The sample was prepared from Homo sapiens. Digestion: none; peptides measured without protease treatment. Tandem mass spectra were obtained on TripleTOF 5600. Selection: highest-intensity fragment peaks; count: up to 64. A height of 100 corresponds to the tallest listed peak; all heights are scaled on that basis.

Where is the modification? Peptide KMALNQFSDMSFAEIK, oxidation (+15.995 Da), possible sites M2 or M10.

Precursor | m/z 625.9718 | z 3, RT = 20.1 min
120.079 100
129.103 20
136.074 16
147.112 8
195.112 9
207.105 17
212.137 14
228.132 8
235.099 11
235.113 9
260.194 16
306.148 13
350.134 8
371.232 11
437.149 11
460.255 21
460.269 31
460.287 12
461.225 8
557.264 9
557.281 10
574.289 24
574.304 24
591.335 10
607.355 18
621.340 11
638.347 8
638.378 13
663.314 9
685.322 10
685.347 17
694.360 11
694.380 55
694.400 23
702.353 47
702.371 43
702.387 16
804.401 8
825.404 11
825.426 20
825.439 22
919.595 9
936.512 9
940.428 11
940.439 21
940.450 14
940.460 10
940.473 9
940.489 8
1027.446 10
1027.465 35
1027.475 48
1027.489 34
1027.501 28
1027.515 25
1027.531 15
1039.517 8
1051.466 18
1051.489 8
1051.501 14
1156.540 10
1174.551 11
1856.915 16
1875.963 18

Looking at b5 at 574.304, b6 at 702.353 and y9 at 1027.475, the match is with M2, not with M10. The answer is M2, corresponding to KM[Oxidation]ALNQFSDMSFAEIK.

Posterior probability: 99%
Fragment assignments: 120.079 = Imm-F | 694.380 = y6 | 1027.475 = y9 | 702.353 = b6 | 460.269 = y4 | 574.304 = b5 | 460.255 = b4 | 940.439 = y8 | 129.103 = y1-H2O | 825.426 = y7 | 607.355 = y5 | 260.194 = y2 | 212.137 = b2-CH4SO | 306.148 = internal SFA | 1174.551 = y10 | 371.232 = y3-H2O | 1156.540 = y10-H2O | 685.322 = b6-NH3 | 557.281 = b5-NH3 | 228.132 = internal LN | 1051.489 = b9 | 147.112 = y1 | 350.134 = internal FSD